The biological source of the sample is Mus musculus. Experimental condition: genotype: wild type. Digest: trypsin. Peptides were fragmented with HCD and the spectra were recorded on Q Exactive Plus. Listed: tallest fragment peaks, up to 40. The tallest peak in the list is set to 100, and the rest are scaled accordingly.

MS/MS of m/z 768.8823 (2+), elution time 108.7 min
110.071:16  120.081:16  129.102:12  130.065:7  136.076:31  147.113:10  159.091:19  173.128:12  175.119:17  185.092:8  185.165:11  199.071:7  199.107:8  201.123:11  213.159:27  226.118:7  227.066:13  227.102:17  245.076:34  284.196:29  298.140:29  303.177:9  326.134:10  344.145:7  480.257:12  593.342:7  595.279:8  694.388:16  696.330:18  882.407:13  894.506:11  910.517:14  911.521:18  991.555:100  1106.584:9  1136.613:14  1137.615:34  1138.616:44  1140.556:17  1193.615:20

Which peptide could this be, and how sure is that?
EN(deam)VSDPSLTITFGR [98%]

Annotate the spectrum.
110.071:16 [?]  120.081:16 [Imm-F]  129.102:12 [?]  130.065:7 [?]  136.076:31 [?]  147.113:10 [?]  159.091:19 [?]  173.128:12 [int SL-CO]  175.119:17 [y1]  185.092:8 [int PS]  185.165:11 [?]  199.071:7 [?]  199.107:8 [?]  201.123:11 [int SL]  213.159:27 [?]  226.118:7 [?]  227.066:13 [b2-H2O]  227.102:17 [?]  245.076:34 [b2]  284.196:29 [?]  298.140:29 [?]  303.177:9 [?]  326.134:10 [b3-H2O]  344.145:7 [b3]  480.257:12 [y4]  593.342:7 [y5]  595.279:8 [?]  694.388:16 [y6]  696.330:18 [?]  882.407:13 [?]  894.506:11 [y8]  910.517:14 [?]  911.521:18 [?]  991.555:100 [y9]  1106.584:9 [y10]  1136.613:14 [?]  1137.615:34 [?]  1138.616:44 [?]  1140.556:17 [?]  1193.615:20 [y11]

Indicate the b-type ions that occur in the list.
b2 and b3.

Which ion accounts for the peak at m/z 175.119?
That peak, m/z 175.119, is y1: the last residue (R), charge 1+.

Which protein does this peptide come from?
Lysosome-associated membrane glycoprotein 1 (Lamp1, P11438), residues 77 to 90.

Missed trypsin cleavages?
None were missed.